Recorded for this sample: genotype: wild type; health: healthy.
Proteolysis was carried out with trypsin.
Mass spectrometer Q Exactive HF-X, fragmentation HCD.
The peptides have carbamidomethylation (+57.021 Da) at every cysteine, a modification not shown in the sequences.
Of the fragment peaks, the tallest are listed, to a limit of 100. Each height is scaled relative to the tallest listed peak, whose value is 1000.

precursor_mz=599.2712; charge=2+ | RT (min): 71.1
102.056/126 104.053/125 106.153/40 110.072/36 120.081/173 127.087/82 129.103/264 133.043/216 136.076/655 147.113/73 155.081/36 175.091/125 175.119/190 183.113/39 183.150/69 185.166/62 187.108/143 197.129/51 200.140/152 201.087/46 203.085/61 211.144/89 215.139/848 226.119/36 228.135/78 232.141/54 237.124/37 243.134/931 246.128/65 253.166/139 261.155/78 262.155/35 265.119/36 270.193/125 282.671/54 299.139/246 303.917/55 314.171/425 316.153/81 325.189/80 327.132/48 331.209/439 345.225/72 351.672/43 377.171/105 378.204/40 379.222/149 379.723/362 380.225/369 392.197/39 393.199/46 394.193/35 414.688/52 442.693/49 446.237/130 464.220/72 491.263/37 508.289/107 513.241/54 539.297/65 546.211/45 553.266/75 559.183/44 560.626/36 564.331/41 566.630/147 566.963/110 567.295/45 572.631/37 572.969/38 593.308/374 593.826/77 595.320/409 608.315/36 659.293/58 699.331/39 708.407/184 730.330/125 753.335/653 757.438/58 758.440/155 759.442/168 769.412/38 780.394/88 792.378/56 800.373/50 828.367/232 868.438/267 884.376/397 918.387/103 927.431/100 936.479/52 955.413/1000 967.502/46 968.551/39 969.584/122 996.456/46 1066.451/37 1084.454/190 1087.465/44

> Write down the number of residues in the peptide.
Residue count: 10.

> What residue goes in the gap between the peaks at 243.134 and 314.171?
The residue mass of alanine (A) is 71.037, which matches the gap of 71.037.

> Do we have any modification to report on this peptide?
None to report.

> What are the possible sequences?
LEAMCFDGVR, 0.99

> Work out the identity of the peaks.
immonium E at 102.056, immonium M at 104.053, immonium F at 120.081, immonium C(cam) at 133.043, internal AM-CO at 175.091, y1 at 175.119, internal EA at 201.087, internal AM at 203.085, a2 at 215.139, b2 at 243.134, b3 at 314.171, y3 at 331.209, y6^2 at 377.171, y7^2 at 442.693, y4 at 446.237, y5 at 593.308, y6 at 753.335, y7 at 884.376, y8 at 955.413, y9-H2O at 1066.451, y9 at 1084.454
Looks chimeric with: CDRNLAMGVNLTSMSK [z=3] - y1 at 147.113, b4 at 546.211, y5 at 553.266, b5 at 659.293, b6 at 730.330, y7 at 780.394, b8 at 918.387, y9 at 936.479